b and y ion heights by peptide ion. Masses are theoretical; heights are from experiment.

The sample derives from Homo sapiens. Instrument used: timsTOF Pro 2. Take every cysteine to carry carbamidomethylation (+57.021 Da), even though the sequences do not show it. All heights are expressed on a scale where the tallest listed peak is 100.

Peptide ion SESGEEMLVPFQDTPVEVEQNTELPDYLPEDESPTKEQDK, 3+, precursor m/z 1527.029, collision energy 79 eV
{217.08, 92} (b2)
{262.14, 70} (y2)
{361.14, 82} (b4)
{390.20, 30} (y3)
{490.18, 100} (b5)
{519.24, 57} (y4)
{619.22, 68} (b6)
{647.34, 78} (y5)
{701.82, 93} (y12^2)
{748.38, 50} (y6)
{750.26, 87} (b7)
{758.36, 51} (y13^2)
{839.89, 44} (y14^2)
{845.44, 81} (y7)
{863.35, 67} (b8)
{897.41, 66} (y15^2)
{932.47, 46} (y8)
{945.93, 90} (y16^2)
{962.41, 61} (b9)
{1002.48, 67} (y17^2)
{1061.51, 52} (y9)
{1303.09, 32} (y22^2)
{1305.58, 42} (y11)
{1402.63, 44} (y12)
{1515.21, 69} (y26^2)
{1515.72, 48} (y13)
{1565.73, 56} (y27^2)
{1623.25, 32} (y28^2)
{1678.78, 19} (y14)
{1760.81, 39} (y30^2)
{1809.34, 68} (y31^2)
{1890.86, 21} (y16)
{1915.41, 37} (y33^2)
{1974.90, 20} (b18)

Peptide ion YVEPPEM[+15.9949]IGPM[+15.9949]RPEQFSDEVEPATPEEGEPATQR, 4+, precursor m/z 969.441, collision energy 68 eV
{263.14, 18} (b2)
{303.18, 15} (y2)
{392.18, 11} (b3)
{404.23, 21} (y3)
{475.26, 13} (y4)
{489.23, 13} (b4)
{557.26, 52} (y10^2)
{572.32, 100} (y5)
{607.79, 25} (y11^2)
{643.30, 14} (y12^2)
{691.83, 34} (y13^2)
{701.36, 9} (y6)
{715.33, 7} (b6)
{716.83, 8} (b12^2)
{756.35, 11} (y14^2)
{758.38, 37} (y7)
{862.37, 13} (b7)
{870.41, 7} (y16^2)
{887.42, 23} (y8)
{893.91, 4} (b15^2)
{975.45, 9} (b8)
{1016.46, 15} (y9)
{1032.47, 1} (b9)
{1068.47, 10} (b18^2)
{1113.52, 38} (y10)
{1133.00, 9} (b19^2)
{1173.52, 5} (y21^2)
{1182.53, 13} (b20^2)
{1214.56, 10} (y11)
{1247.05, 21} (b21^2)
{1285.60, 7} (y12)
{1331.10, 13} (b23^2)
{1373.62, 7} (y24^2)
{1381.62, 1} (b24^2)
{1382.65, 17} (y13)
{1432.66, 3} (b12)
{1494.67, 3} (b26^2)
{1511.70, 4} (y14)
{1587.70, 1} (b28^2)
{1739.81, 4} (y16)
{1742.29, 11} (y31^2)
{1941.87, 4} (y18)

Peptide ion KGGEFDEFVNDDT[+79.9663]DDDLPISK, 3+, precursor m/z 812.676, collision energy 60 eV
{234.14, 100} (y2)
{347.23, 61} (y3)
{382.17, 59} (b7^2)
{444.28, 79} (y4)
{519.26, 47} (b5)
{557.37, 42} (y5)
{634.28, 52} (b6)
{672.39, 60} (y6)
{763.33, 89} (b7)
{787.42, 37} (y7)
{910.39, 66} (b8)
{1009.46, 55} (b9)
{1123.51, 15} (b10)
{1198.49, 46} (y10)
{1238.53, 31} (b11)
{1353.56, 54} (b12)
{1427.56, 20} (y12)

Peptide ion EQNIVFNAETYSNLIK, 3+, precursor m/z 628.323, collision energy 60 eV
{244.17, 21} (y4^2)
{258.11, 35} (b2)
{260.20, 23} (y2)
{369.21, 24} (y6^2)
{372.15, 100} (b3)
{373.28, 20} (y3)
{485.24, 34} (b4)
{487.32, 35} (y4)
{574.36, 25} (y5)
{584.30, 43} (b5)
{731.37, 16} (b6)
{737.42, 25} (y6)
{813.43, 8} (y14^2)
{838.47, 10} (y7)
{916.45, 8} (b8)
{967.51, 17} (y8)
{1038.55, 11} (y9)
{1152.59, 9} (y10)

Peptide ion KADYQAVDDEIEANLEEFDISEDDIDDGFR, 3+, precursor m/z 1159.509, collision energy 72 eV
{175.12, 42} (y1)
{200.14, 57} (b2)
{315.17, 47} (b3)
{379.21, 67} (y3)
{494.24, 62} (y4)
{568.25, 43} (b10^2)
{606.29, 54} (b5)
{609.26, 67} (y5)
{624.79, 58} (b11^2)
{677.33, 22} (b6)
{689.31, 72} (b12^2)
{722.35, 100} (y6)
{724.83, 63} (b13^2)
{772.33, 35} (y13^2)
{776.39, 66} (b7)
{781.85, 50} (b14^2)
{836.85, 49} (y14^2)
{837.37, 8} (y7)
{838.39, 53} (b15^2)
{891.42, 38} (b8)
{902.92, 60} (b16^2)
{952.40, 47} (y8)
{967.44, 48} (b17^2)
{1006.45, 47} (b9)
{1081.44, 37} (y9)
{1098.48, 43} (b19^2)
{1135.49, 27} (b10)
{1168.48, 75} (y10)
{1171.52, 40} (y20^2)
{1198.54, 52} (b21^2)
{1236.04, 28} (y21^2)
{1248.57, 37} (b11)
{1281.56, 8} (y11)
{1377.62, 63} (b12)
{1396.59, 27} (y12)
{1448.65, 10} (b13)
{1543.65, 18} (y13)
{1562.70, 43} (b14)
{1672.70, 18} (y14)
{1674.71, 39} (y29^2)
{1675.78, 20} (b15)
{1801.74, 18} (y15)
{1804.82, 31} (b16)

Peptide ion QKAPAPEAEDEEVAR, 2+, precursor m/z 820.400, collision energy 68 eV
{257.16, 93} (b2)
{328.20, 56} (b3)
{474.27, 63} (y4)
{603.31, 53} (y5)
{718.34, 100} (y6)
{847.38, 31} (y7)
{918.42, 24} (y8)
{1144.51, 73} (y10)
{1312.60, 65} (y12)
{1383.64, 54} (y13)

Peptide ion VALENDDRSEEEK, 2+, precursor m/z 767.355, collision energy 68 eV
{171.11, 79} (b2)
{284.20, 71} (b3)
{405.20, 78} (y3)
{534.24, 70} (y4)
{777.37, 79} (y6)
{892.40, 70} (y7)
{1007.43, 60} (y8)
{1121.47, 53} (y9)
{1129.51, 42} (b10)
{1250.51, 100} (y10)
{1258.55, 66} (b11)
{1387.60, 55} (b12)
{1434.63, 12} (y12)

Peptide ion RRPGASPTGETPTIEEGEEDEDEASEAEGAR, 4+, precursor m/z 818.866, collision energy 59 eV
{246.16, 38} (y2)
{303.18, 71} (y3)
{361.71, 100} (b7^2)
{432.22, 35} (y4)
{503.26, 42} (y5)
{505.26, 90} (b10^2)
{555.79, 44} (b11^2)
{632.30, 49} (y6)
{654.84, 56} (b13^2)
{711.38, 53} (b14^2)
{719.33, 43} (y7)
{775.90, 37} (b15^2)
{790.37, 23} (y8)
{840.42, 59} (b16^2)
{861.83, 55} (y16^2)
{868.93, 62} (b17^2)
{880.47, 49} (b9)
{919.41, 45} (y9)
{933.45, 24} (b18^2)
{997.97, 99} (b19^2)
{1034.44, 30} (y10)
{1055.49, 40} (b20^2)
{1163.48, 20} (y11)
{1177.52, 91} (b22^2)
{1278.51, 47} (y12)
{1321.08, 49} (b25^2)
{1385.60, 48} (b26^2)

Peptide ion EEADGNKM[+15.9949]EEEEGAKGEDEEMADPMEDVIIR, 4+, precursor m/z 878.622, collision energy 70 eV
{330.13, 83} (b3)
{401.29, 83} (y3)
{500.36, 89} (y4)
{544.28, 74} (y9^2)
{615.38, 59} (y5)
{744.43, 72} (y6)
{875.47, 50} (y7)
{972.52, 74} (y8)
{982.89, 100} (b18^2)
{1047.41, 14} (b19^2)
{1087.55, 66} (y9)
{1111.93, 79} (b20^2)
{1149.44, 34} (b10)
{1158.58, 67} (y10)

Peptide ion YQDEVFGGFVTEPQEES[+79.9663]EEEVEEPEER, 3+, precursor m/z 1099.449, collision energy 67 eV
{175.12, 3} (y1)
{292.13, 11} (b2)
{304.16, 11} (y2)
{330.15, 2} (y5^2)
{407.16, 18} (b3)
{433.20, 6} (y3)
{444.21, 5} (y7^2)
{530.26, 100} (y4)
{536.20, 14} (b4)
{573.25, 3} (y9^2)
{635.27, 11} (b5)
{637.77, 3} (y10^2)
{659.30, 30} (y5)
{721.27, 2} (y11^2)
{782.34, 5} (b6)
{785.79, 3} (y12^2)
{788.34, 53} (y6)
{839.36, 4} (b7)
{850.31, 2} (y13^2)
{887.41, 26} (y7)
{896.38, 10} (b8)
{914.34, 1} (y14^2)
{962.87, 32} (y15^2)
{1016.45, 13} (y8)
{1027.39, 10} (y16^2)
{1043.45, 9} (b9)
{1077.92, 11} (y17^2)
{1127.45, 4} (y18^2)
{1142.52, 7} (b10)
{1145.50, 11} (y9)
{1200.98, 2} (y19^2)
{1229.49, 1} (y20^2)
{1243.56, 5} (b11)
{1258.01, 2} (y21^2)
{1274.54, 5} (y10)
{1331.54, 3} (y22^2)
{1372.61, 11} (b12)
{1381.07, 2} (y23^2)
{1441.54, 3} (y11)
{1445.59, 2} (y24^2)
{1469.66, 1} (b13)
{1503.11, 1} (y25^2)
{1570.58, 2} (y12)
{1597.72, 2} (b14)
{1699.62, 2} (y13)
{1726.76, 1} (b15)
{1827.68, 2} (y14)
{1855.80, 1} (b16)
{1924.73, 2} (y15)